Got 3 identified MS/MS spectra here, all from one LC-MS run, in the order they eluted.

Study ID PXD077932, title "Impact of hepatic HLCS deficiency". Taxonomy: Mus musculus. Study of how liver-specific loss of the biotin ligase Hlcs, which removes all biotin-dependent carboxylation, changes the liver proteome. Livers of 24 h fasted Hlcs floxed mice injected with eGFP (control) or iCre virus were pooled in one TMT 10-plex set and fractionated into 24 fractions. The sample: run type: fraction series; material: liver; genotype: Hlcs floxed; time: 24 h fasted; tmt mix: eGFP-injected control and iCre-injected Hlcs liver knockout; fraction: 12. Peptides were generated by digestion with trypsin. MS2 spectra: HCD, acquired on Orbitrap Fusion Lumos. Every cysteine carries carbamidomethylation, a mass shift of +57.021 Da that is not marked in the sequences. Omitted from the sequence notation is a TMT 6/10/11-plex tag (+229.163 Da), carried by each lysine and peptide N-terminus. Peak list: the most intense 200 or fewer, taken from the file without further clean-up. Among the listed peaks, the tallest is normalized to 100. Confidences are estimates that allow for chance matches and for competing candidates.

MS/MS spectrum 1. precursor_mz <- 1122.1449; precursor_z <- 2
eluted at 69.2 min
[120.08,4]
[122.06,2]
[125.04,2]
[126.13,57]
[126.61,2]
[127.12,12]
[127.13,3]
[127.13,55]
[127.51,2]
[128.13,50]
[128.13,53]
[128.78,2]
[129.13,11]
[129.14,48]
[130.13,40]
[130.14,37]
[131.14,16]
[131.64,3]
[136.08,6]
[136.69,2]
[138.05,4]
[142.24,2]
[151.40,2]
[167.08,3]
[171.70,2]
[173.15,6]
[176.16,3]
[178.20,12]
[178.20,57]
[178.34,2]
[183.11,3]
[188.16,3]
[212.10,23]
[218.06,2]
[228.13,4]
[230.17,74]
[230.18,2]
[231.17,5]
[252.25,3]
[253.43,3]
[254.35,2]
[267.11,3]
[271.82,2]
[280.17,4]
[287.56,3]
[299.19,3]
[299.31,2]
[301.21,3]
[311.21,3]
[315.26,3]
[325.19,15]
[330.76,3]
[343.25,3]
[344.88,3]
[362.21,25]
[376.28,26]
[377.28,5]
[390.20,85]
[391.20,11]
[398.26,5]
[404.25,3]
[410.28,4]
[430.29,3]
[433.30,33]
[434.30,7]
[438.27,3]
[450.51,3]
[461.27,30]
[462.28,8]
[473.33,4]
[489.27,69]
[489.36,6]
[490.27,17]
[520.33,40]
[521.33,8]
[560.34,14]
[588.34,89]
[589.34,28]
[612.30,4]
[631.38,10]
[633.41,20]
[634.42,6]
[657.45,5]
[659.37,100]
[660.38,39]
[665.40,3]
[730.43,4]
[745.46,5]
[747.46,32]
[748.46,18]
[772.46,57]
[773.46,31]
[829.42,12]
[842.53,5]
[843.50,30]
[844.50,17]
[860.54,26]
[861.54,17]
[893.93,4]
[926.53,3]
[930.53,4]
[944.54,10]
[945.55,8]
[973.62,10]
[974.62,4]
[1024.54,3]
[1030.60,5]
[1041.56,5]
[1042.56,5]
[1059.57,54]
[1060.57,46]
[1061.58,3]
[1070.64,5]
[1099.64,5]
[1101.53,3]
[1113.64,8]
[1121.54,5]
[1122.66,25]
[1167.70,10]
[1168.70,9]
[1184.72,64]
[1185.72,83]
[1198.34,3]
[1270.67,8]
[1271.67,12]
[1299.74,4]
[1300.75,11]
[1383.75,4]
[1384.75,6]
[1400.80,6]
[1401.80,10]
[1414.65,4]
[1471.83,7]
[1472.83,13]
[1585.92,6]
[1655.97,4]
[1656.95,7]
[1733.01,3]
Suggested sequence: CVVALATDPNILNLSGK
Estimated confidence: near certain, 99%
Annotated peaks: y1 376.28, y2 433.30, y3 520.33, y4 633.41, y5 747.46, y6 860.54, y7 973.62, y9 1184.72, y10 1299.74, y11 1400.80, y12 1471.83, y14 1655.97, b1 390.20, b2 489.27, b3 588.34, b4 659.37, b5 772.46, b6 843.50, b7 944.54, b8 1059.57, b10 1270.67, b11 1383.75, y5-NH3 730.43, y6-H2O 842.53, y8-NH3 1070.64, y9-NH3 1167.70, b7-H2O 926.53, b8-H2O 1041.56, a1 362.21, a2 461.27, a3 560.34, a4 631.38, prec-NH3 2+ 1113.64, PN internal 212.10, NI internal 228.13, PNI internal 325.19, PNIL internal 438.27, PNILNL internal 665.40, whole tag 230.17, tag reporter 126.13, tag reporter 127.12, tag reporter 127.13, tag reporter 127.13, tag reporter 128.13, tag reporter 128.13, tag reporter 129.13, tag reporter 129.14, tag reporter 130.13, tag reporter 130.14, tag reporter 131.14, whole tag isotope 231.17, y1 isotope 377.28, b1 isotope 391.20, y2 isotope 434.30, a2 isotope 462.28, b2 isotope 490.27, y3 isotope 521.33, b3 isotope 589.34, y4 isotope 634.42, b4 isotope 660.38, y5 isotope 748.46, b5 isotope 773.46, b6 isotope 844.50, y6 isotope 861.54, b7 isotope 945.55, y7 isotope 974.62, b8-H2O isotope 1042.56, b8 isotope 1060.57, b8 2nd isotope 1061.58, y9-NH3 isotope 1168.70, y9 isotope 1185.72, b10 isotope 1271.67, b11 isotope 1384.75, y11 isotope 1401.80

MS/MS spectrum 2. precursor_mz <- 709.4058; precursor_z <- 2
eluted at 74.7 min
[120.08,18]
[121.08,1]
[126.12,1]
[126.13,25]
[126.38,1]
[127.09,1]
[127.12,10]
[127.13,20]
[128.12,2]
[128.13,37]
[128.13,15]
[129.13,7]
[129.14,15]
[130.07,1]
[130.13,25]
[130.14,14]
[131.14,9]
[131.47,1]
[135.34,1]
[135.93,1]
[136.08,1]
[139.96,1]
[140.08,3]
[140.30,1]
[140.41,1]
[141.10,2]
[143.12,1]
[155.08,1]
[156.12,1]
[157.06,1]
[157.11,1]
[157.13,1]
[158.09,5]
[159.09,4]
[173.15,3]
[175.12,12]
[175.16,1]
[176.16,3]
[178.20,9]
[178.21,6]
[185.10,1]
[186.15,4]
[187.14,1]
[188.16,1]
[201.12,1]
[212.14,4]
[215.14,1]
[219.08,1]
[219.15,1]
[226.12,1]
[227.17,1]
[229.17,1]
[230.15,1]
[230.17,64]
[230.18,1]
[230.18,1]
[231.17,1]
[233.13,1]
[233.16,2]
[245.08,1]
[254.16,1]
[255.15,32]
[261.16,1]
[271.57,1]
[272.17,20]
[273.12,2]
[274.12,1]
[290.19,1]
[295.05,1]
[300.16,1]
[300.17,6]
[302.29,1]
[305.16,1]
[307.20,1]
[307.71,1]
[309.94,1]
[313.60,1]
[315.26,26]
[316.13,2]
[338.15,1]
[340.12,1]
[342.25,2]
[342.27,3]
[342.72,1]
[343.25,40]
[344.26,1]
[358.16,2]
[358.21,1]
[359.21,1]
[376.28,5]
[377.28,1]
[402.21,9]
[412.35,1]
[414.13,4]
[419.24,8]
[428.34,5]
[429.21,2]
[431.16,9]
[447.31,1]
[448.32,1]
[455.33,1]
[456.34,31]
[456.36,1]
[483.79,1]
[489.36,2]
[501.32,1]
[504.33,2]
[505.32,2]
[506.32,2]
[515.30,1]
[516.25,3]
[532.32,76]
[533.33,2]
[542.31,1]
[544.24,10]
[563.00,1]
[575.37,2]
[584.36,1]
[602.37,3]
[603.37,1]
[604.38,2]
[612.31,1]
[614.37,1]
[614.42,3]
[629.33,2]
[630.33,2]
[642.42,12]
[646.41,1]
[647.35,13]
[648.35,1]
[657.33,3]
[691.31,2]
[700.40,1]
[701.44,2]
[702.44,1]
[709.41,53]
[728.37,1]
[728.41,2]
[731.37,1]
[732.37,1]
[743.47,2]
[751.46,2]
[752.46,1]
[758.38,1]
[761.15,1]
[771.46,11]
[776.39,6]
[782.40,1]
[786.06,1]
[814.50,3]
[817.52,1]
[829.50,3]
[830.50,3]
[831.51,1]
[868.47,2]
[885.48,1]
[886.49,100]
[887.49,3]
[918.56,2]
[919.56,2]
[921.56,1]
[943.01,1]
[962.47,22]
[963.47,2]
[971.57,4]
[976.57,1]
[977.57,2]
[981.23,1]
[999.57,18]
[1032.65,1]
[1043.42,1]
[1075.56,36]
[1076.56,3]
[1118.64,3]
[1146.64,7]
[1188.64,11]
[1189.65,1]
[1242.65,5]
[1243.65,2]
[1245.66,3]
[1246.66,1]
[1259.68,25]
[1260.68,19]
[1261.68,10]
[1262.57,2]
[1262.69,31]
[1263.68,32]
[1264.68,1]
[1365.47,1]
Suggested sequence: IIWEDIFPR
Estimated confidence: near certain, 99%
Annotated peaks: y1 175.12, y2 272.17, y3 419.24, y4 532.32, y5 647.35, y6 776.39, y7 962.47, y8 1075.56, b1 343.25, b2 456.34, b3 642.42, b4 771.46, b5 886.49, b6 999.57, b7 1146.64, y1-H2O 157.11, y1-NH3 158.09, y2-H2O 254.16, y2-NH3 255.15, y3-NH3 402.21, y4-NH3 515.30, y5-NH3 630.33, y6-H2O 758.38, b5-H2O 868.47, a1 315.26, a2 428.34, a3 614.42, a4 743.47, a6 971.57, a7 1118.64, prec-H2O 2+ 700.40, prec 2+ 709.41, IF-CO internal 233.16, ED internal 245.08, IF internal 261.16, IW internal 300.17, WE internal 316.13, EDI internal 358.16, IFP internal 358.21, IWE internal 429.21, WED internal 431.16, IWED internal 544.24, imm(F) 120.08, imm(W) 159.09, whole tag 230.17, tag reporter 126.12, tag reporter 126.13, tag reporter 127.12, tag reporter 127.13, tag reporter 128.12, tag reporter 128.13, tag reporter 128.13, tag reporter 129.13, tag reporter 129.14, tag reporter 130.13, tag reporter 130.14, tag reporter 131.14, imm(F) isotope 121.08, whole tag isotope 231.17, b1 isotope 344.26, y4 isotope 533.33, y5 isotope 648.35, b5 isotope 887.49, y7 isotope 963.47, y8 isotope 1076.56

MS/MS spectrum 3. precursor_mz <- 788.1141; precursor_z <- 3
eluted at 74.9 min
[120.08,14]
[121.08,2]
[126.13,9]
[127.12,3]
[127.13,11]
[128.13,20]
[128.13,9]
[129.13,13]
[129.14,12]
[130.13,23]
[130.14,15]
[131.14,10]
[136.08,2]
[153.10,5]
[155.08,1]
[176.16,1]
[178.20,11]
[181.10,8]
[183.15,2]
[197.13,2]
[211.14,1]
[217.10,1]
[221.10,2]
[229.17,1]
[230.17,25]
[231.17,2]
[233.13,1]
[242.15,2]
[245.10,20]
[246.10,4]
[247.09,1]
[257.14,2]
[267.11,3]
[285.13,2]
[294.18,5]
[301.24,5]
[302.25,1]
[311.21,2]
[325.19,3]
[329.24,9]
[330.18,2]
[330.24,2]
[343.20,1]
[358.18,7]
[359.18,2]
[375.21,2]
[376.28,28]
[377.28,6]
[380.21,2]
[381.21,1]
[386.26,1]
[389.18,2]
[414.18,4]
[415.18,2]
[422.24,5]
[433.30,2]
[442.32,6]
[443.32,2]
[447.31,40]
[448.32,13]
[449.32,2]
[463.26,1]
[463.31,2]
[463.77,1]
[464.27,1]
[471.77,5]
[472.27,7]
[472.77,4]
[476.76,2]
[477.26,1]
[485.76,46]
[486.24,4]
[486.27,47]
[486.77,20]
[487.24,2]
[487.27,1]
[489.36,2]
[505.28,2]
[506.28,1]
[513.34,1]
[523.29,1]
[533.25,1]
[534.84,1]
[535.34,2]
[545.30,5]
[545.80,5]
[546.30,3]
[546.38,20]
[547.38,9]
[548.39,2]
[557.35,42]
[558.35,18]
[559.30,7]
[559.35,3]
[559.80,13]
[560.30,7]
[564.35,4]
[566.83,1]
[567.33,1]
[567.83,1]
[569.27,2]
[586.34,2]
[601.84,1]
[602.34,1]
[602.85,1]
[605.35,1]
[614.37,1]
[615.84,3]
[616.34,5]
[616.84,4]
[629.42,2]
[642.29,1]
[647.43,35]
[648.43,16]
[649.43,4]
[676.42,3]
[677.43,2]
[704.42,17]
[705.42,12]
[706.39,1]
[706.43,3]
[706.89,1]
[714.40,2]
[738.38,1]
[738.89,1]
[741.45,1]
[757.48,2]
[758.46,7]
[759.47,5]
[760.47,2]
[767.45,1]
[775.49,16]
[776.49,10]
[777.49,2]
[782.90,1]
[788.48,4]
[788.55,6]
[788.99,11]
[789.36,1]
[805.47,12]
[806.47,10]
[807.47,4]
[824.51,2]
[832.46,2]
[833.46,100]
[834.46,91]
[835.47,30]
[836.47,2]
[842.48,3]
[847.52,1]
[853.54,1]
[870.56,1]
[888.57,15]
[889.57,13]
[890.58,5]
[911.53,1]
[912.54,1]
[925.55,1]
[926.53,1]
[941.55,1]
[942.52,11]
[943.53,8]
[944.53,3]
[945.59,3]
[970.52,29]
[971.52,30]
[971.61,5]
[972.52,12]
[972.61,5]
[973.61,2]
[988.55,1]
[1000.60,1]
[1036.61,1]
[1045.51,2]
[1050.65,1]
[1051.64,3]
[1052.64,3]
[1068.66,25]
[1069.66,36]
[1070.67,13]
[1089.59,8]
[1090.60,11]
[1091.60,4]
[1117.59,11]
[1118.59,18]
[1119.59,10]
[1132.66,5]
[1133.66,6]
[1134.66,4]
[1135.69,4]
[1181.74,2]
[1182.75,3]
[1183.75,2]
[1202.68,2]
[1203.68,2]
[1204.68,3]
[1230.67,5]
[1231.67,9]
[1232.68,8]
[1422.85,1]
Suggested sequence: VLDFEHFLPM[Oxidation]LQTVAK
Estimated confidence: near certain, 99%
Annotated peaks: y1 376.28, y2 447.31, y3 546.38, y4 647.43, y5 775.49, y6 888.57, y8 1132.66, y8 2+ 566.83, b1 329.24, b2 442.32, b3 557.35, b4 704.42, b5 833.46, b6 970.52, b6 2+ 485.76, b7 1117.59, b7 2+ 559.30, b8 1230.67, b8 2+ 615.84, y4-H2O 629.42, y5-H2O 757.48, y5-NH3 758.46, y6-H2O 870.56, y7-CH4SO 971.61, y8-CH4SO 1068.66, y8-CH4SO 2+ 534.84, y9-CH4SO 1181.74, y9-H2O 2+ 614.37, b6-H2O 2+ 476.76, a1 301.24, a4 676.42, a5 805.47, a6 942.52, a7 1089.59, a8 1202.68, LP-CO internal 183.15, LP internal 211.14, PM[Oxidation]-CO internal 217.10, LQ internal 242.15, PM[Oxidation] internal 245.10, HF-CO internal 257.14, EH internal 267.11, HF internal 285.13, LQT-H2O internal 325.19, LQT internal 343.20, LPM[Oxidation] internal 358.18, M[Oxidation]LQ internal 389.18, FEH internal 414.18, PM[Oxidation]LQ internal 486.24, imm(F) 120.08, whole tag 230.17, tag reporter 126.13, tag reporter 127.12, tag reporter 127.13, tag reporter 128.13, tag reporter 128.13, tag reporter 129.13, tag reporter 129.14, tag reporter 130.13, tag reporter 130.14, tag reporter 131.14, imm(F) isotope 121.08, whole tag isotope 231.17, PM[Oxidation] internal isotope 246.10, a1 isotope 302.25, b1 isotope 330.24, LPM[Oxidation] internal isotope 359.18, y1 isotope 377.28, FEH internal isotope 415.18, b2 isotope 443.32, y2 isotope 448.32, y2 2nd isotope 449.32, b6-H2O 2+ isotope 477.26, b6 2+ isotope 486.27, b6 2+ 2nd isotope 486.77, PM[Oxidation]LQ internal isotope 487.24, b6 2+ 3rd isotope 487.27, y8-CH4SO 2+ isotope 535.34, y3 isotope 547.38, y3 2nd isotope 548.39, b3 isotope 558.35, b3 2nd isotope 559.35, y8 2+ isotope 567.33, y8 2+ 2nd isotope 567.83, y4 isotope 648.43, y4 2nd isotope 649.43, a4 isotope 677.43, b4 isotope 705.42, b4 2nd isotope 706.43, y5-NH3 isotope 759.47, y5-NH3 2nd isotope 760.47, y5 isotope 776.49, y5 2nd isotope 777.49, a5 isotope 806.47, a5 2nd isotope 807.47, b5 isotope 834.46, b5 2nd isotope 835.47, b5 3rd isotope 836.47, y6 isotope 889.57, y6 2nd isotope 890.58, a6 isotope 943.53, a6 2nd isotope 944.53, b6 isotope 971.52, b6 2nd isotope 972.52, y7-CH4SO isotope 972.61, y7-CH4SO 2nd isotope 973.61, a7 isotope 1090.60, a7 2nd isotope 1091.60, y8 isotope 1133.66, y8 2nd isotope 1134.66, y9-CH4SO isotope 1182.75, y9-CH4SO 2nd isotope 1183.75, a8 isotope 1203.68, a8 2nd isotope 1204.68